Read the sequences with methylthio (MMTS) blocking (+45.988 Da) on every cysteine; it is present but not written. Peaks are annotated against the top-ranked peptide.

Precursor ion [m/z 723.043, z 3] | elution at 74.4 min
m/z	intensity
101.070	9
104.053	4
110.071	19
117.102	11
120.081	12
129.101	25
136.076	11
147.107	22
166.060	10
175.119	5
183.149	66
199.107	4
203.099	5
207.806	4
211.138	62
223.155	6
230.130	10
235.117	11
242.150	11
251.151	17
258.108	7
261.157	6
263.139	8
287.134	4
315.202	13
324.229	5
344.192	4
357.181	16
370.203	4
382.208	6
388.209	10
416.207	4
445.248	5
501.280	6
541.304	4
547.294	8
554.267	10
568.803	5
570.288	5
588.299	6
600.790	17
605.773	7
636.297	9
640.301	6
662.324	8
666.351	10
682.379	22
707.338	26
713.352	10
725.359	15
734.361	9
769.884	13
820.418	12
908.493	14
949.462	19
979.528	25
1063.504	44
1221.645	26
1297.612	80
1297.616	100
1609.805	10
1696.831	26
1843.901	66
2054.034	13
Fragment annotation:
ion	m/z
y1 +R	175.119
y5	636.297
y6 +A	707.338
y7 +I	820.418
y8 +E	949.462
y9 +N	1063.504
y10(2+) +H	600.790
y11 +P	1297.612
y13(2+) +GL	734.361
y14(2+) +A	769.884
y15 +A	1609.805
y16 +S	1696.831
y17 +F	1843.901
y19 +PI	2054.034
b3 +IPI	324.229
y11-H2O(2+)	640.301
y13-H2O(2+)	725.359
a2	183.149
int(QI)	242.150
int(SAAG)	287.134
int(NEI)	357.181
int(PIFS)	445.248
int(PHNEIA)	662.324
immonium Q	101.070
immonium H	110.071
immonium F	120.081
Shortlist:
* IPIFSAAGLPHNEIAAQICR [99%]
Chemical formula: C96H155N27O26S2
Theoretical neutral mass: 2166.1078 Da
Explained intensity: 50%
Backbone bonds with an ion: 14 of 19
Residues the ladder does not order: P2-I3, G8-L9, A16-C19

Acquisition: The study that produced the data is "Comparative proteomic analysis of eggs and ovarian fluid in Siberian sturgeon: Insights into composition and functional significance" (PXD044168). Sample species: Acipenser baerii. The proteins underwent trypsin digestion. The mass spectrometer used for acquisition was Orbitrap Exploris 480.